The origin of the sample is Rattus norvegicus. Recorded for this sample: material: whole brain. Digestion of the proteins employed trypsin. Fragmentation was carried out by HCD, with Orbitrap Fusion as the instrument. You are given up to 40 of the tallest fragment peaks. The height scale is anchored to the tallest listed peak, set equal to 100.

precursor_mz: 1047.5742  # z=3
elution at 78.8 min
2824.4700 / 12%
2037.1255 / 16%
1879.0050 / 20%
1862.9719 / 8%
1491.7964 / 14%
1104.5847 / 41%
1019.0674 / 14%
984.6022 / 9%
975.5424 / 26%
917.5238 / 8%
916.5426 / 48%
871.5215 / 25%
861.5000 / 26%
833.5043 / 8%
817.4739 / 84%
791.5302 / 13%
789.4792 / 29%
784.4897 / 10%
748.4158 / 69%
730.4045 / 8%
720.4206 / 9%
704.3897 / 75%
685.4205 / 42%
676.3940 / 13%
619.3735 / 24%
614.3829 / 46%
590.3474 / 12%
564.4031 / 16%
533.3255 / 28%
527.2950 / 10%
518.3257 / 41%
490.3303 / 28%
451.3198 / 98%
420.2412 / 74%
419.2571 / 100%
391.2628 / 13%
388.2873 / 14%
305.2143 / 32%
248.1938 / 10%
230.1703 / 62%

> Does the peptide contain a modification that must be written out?
Yes, namely a TMTpro tag on the N-terminus and a TMTpro tag on K22.

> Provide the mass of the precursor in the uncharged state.
The value is 3139.701 Da, the product of (m/z − 1.00728) and 3.

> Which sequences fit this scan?
[+304.2071]-NVTELNEPLSNEERNLLSVAYK[+304.2071] - 99%

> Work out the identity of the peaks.
451.3198: y1 | 614.3829: y2 | 685.4205: y3 | 784.4897: y4 | 871.5215: y5 | 984.6022: y6 | 2037.1255: y15 | 1019.0674: y15^2+ | 419.2571: b1 | 518.3257: b2 | 619.3735: b3 | 748.4158: b4 | 861.5000: b5 | 975.5424: b6 | 1104.5847: b7 | 730.4045: b4-H2O | 391.2628: a1 | 490.3303: a2 | 720.4206: a4 | 833.5043: a5 | 305.2143: tag ion

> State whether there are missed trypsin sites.
The sequence shows 1: after R14.

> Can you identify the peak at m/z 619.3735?
m/z 619.3735 represents b3, namely the first 3 residues (NVT), charge 1+.

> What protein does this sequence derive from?
14-3-3 protein gamma (Ywhag, P61983), residues 29 to 50.

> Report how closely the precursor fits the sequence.
The calculated m/z comes out at 1047.5743, for an error of -0.1 ppm.